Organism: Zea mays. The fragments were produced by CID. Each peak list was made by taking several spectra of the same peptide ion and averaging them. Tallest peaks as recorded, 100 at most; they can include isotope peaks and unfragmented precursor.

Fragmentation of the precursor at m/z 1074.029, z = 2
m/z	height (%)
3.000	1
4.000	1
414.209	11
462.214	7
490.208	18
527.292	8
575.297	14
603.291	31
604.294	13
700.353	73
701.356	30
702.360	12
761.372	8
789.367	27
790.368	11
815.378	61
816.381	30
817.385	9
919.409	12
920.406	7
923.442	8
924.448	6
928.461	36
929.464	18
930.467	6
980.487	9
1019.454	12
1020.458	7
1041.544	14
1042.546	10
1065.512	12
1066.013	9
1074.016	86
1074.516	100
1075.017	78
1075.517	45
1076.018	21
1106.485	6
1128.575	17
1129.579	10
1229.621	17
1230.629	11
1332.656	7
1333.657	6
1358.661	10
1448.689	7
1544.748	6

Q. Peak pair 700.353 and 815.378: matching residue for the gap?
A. The interval measures 115.025 and matches aspartate (D), residue mass 115.027.

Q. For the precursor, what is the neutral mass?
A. M = (m/z − 1.00728) × 2 = 2146.043 Da.

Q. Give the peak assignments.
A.
700.353	y6
815.378	y7
928.461	y8
1041.544	y9
1128.575	y10
1229.621	y11
1358.661	y12
923.442	y16^2+
490.208	b5
603.291	b6
789.367	b7
1019.454	b9
1106.485	b10
1332.656	b12
462.214	a5
575.297	a6
761.372	a7
1074.016	parent^2+
604.294	b6 isotope
701.356	y6 isotope
702.360	y6 2nd isotope
790.368	b7 isotope
816.381	y7 isotope
817.385	y7 2nd isotope
929.464	y8 isotope
930.467	y8 2nd isotope
1020.458	b9 isotope
1042.546	y9 isotope
1074.516	parent^2+ isotope
1075.017	parent^2+ 2nd isotope
1075.517	parent^2+ 3rd isotope
1129.579	y10 isotope
1230.629	y11 isotope
1333.657	b12 isotope

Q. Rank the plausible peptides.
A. GMIGMLWETSLLDPEEGIR [confident, 99%]